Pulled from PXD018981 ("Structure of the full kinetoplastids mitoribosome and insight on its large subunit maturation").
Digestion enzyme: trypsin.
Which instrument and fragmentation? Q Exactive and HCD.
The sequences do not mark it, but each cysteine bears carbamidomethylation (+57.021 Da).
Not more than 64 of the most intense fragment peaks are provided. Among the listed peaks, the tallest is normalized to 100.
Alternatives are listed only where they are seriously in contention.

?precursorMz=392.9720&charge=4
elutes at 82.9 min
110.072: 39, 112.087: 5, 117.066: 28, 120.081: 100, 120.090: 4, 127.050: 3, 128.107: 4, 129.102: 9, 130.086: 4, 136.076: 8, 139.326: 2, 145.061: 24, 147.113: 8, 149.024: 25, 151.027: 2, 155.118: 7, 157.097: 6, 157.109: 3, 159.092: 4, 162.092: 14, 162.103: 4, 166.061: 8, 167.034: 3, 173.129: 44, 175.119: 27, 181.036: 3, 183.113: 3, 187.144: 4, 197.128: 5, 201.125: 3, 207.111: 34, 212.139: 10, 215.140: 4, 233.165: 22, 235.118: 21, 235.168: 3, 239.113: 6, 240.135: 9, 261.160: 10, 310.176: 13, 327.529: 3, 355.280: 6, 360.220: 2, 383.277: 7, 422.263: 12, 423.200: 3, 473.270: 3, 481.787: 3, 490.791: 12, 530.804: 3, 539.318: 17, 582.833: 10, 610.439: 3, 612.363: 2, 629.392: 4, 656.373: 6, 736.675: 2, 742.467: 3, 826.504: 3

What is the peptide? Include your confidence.
  GSIFSPHTILQGRR (0.99)

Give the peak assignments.
imm(F)	120.081
int. SI-CO	173.129
imm(H)	110.072
a2	117.066
y1	175.119
b2	145.061
int. IF-CO	233.165
int. PH	235.118
y9++	539.318
y7++	422.263
y8++	490.791
int. IF	261.160
y10++	582.833
b3-H2O	240.135
y11++	656.373
int. HT	239.113
imm(R-NH3)	112.087
int. TI-H2O	197.128
int. TI-CO	187.144
y3+++	130.086
y5	629.392
int. TI	215.140
y9-NH3++	530.804
int. SI-H2O	183.113
int. SI	201.125
int. SPHT	423.200
y6	742.467
y1-H2O	157.109
y8-H2O++	481.787
y8+++	327.529
b2-H2O	127.050
y5-NH3	612.363

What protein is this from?
Uncharacterized protein (LtaPh_0302100, A0A640K950, Leishmania tarentolae), residues 445 to 458.

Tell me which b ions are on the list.
b2.